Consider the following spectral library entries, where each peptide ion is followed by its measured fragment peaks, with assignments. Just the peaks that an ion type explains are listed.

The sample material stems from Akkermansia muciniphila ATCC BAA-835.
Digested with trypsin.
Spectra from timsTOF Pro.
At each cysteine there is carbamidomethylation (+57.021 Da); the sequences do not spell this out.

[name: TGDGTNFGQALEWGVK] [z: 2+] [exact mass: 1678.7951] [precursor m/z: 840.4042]
|mz|abundance|ion|
|:-:|:-:|:-:|
|303.202|30|y(3)|
|414.164|25|b(5)-H2O|
|432.173|26|b(5)|
|489.280|65|y(4)|
|528.203|28|b(6)-H2O|
|529.187|31|b(6)-NH3|
|546.213|31|b(6)|
|618.321|68|y(5)|
|665.287|14|a(7)|
|693.283|58|b(7)|
|731.405|38|y(6)|
|750.310|10|b(8)|
|761.372|14|y(14)(2+)|
|802.443|55|y(7)|
|860.347|11|b(9)-H2O|
|930.499|19|y(8)|
|949.400|15|b(10)|
|987.524|101|y(9)|
|1062.482|16|b(11)|
|1134.588|42|y(10)|
|1248.646|12|y(11)|
|1349.687|11|y(12)|
|1406.693|23|y(13)|
|1521.733|29|y(14)|
|1578.754|22|y(15)|
|1679.798|1000|prec|
Estimated confidence: 0.99